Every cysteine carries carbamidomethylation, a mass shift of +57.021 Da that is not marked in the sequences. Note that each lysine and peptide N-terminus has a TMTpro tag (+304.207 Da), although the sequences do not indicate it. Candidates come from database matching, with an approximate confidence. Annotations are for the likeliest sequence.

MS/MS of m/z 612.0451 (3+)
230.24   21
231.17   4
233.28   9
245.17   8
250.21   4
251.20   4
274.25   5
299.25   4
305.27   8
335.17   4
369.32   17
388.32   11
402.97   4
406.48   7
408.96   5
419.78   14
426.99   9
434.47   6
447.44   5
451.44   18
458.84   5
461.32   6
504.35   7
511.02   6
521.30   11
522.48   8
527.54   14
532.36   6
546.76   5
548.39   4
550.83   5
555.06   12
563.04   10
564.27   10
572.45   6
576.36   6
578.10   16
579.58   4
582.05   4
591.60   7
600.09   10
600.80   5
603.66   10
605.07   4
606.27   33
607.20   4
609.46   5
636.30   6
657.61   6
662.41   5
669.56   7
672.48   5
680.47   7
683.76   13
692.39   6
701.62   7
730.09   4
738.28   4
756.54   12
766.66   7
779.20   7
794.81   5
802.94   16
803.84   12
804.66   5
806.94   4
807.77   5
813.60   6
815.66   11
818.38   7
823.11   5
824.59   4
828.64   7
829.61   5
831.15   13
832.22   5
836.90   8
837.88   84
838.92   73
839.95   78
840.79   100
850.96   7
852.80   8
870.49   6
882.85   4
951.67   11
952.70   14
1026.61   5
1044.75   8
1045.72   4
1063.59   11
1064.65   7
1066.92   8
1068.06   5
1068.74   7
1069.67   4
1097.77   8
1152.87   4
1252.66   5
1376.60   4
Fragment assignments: {"y1 +K": 451.44, "y3 +SA": 609.46, "y4 +A": 680.47, "y8": 1097.77, "b1^2+ +K": 369.32, "b2^2+ +T": 419.78, "b3 +N": 952.70, "b4^2+ +T": 527.54, "b5^2+ +T": 578.10, "b8-H2O^2+": 683.76, "precursor-H2O^3+": 606.27}
Peptide call: KTNTTASAK
Estimated confidence: confident
Mods: only the fixed ones | Calculated monoisotopic mass: 1833.1141 Da | Precursor mass error: -0.4 ppm | Bonds covered: 7 of 8 | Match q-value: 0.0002 | Source protein: Treacle protein (TCOF1, Q13428) | Position in protein: 647-655 | Taxon: Homo sapiens

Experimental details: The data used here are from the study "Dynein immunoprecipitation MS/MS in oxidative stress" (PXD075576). Organism of origin: Homo sapiens. The proteins were cleaved with trypsin. Fragmentation by HCD; spectra measured on Orbitrap Eclipse. Fragment tolerance: 0.5 m/z.